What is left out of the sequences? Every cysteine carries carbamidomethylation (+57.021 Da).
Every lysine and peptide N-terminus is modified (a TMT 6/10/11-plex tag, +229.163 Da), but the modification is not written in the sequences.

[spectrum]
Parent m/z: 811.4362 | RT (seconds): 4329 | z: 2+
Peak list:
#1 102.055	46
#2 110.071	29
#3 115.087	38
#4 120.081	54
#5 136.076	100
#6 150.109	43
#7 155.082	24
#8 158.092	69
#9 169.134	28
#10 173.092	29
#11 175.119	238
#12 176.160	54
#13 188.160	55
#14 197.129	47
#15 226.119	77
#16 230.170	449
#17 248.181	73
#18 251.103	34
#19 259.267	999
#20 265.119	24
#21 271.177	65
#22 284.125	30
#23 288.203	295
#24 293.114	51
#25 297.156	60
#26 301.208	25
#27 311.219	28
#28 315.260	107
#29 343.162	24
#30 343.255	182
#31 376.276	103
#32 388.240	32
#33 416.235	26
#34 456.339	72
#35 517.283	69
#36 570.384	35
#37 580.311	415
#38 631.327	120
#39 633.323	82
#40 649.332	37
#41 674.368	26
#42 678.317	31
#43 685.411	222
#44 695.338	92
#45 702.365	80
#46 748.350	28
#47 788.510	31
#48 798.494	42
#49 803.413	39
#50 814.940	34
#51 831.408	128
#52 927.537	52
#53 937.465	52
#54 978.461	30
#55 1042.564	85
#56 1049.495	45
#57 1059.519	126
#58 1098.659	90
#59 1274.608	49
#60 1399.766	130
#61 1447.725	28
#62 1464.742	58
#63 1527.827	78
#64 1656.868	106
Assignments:
- imm. E, 102.055
- imm. Y, 136.076
- y1-NH3, 158.092
- y1, 175.119
- whole tag, 230.170
- a1, 315.260
- b1, 343.255
- b2, 456.339
- b3, 570.384
- b4, 685.411
- b5, 798.494
Call: ILNDLTEQGYAR
Match probability: 0.65
Competing matches: ILNDLETQGYAR - 0.25

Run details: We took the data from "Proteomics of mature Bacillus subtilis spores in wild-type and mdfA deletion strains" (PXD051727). organism=Bacillus subtilis PY79. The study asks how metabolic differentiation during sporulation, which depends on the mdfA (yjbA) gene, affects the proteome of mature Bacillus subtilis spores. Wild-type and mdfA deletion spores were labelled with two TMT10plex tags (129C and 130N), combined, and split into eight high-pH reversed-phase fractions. Sample conditions: strain: PY79; material: mature spores; extract: high pH reversed-phase peptide fraction; fraction: 1. Proteins were digested with trypsin. Instrument = Orbitrap Fusion.